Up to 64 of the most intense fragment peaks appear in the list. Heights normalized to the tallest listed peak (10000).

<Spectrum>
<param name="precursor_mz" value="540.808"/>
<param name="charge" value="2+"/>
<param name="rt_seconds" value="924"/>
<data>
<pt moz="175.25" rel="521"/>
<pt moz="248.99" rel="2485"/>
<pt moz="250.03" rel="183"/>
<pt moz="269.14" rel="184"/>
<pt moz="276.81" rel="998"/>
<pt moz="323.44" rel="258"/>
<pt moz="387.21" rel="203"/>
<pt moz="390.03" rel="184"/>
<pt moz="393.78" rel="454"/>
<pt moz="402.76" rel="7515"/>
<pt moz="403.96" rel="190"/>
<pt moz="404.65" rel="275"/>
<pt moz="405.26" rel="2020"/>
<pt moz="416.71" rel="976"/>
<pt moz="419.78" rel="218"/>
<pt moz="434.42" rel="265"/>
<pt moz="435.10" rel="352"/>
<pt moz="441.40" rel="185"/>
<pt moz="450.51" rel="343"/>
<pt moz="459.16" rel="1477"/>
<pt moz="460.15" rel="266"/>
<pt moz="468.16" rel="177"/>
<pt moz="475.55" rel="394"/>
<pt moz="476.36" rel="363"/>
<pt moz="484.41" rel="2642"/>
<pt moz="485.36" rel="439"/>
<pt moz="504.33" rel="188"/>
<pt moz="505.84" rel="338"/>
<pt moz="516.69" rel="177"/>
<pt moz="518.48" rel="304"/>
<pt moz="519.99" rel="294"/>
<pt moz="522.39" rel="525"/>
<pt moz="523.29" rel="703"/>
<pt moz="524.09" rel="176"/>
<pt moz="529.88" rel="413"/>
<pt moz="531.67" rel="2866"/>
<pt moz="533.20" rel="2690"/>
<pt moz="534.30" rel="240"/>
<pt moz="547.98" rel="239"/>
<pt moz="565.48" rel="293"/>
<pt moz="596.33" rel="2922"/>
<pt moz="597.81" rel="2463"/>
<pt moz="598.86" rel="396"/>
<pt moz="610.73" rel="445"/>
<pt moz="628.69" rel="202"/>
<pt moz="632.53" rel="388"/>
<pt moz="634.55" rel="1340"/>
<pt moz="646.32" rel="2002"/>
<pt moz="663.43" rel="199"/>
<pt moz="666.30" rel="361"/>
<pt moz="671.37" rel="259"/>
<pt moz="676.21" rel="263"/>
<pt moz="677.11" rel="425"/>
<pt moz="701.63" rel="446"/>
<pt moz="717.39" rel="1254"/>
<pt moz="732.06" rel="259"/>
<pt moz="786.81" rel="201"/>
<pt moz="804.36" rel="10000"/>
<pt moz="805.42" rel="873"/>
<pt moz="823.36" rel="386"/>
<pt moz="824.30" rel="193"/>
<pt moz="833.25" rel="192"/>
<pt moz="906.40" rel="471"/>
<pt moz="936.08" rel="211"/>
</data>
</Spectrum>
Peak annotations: y3 +TER 405.26 | y4 +K 533.20 | y5 +L 646.32 | y6 +A 717.39 | y7 +S 804.36 | y7^2+ 402.76 | y8^2+ +I 459.16 | b4 435.10 | b6 +LK 676.21 | b8 +TE 906.40 | y3-18 387.21 | a2 248.99 | precursor-18^2+ 531.67 | y4 isotope 534.30 | y7 isotope 805.42
What it could be:
1. YISALKTER (99%)
Mods: none; Monoisotopic mass: 1079.5975 Da; Matched intensity: 59%; Bond coverage: 7 of 8; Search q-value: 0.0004; Protein match: 6-phosphogluconate dehydrogenase, decarboxylating (C8U37_10721, A0A2T5ILF1); Organism: Trichococcus patagoniensis; Measured neutral mass: 1079.601 Da; Stretches of unproven order: T7-E8

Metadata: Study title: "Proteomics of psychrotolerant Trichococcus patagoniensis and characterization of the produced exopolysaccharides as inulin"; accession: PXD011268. The sample is from Trichococcus patagoniensis. Digestion of the proteins employed trypsin. How were the spectra acquired? On LTQ Orbitrap, using CID. Fragment masses are of low resolution, good to about 0.5 m/z.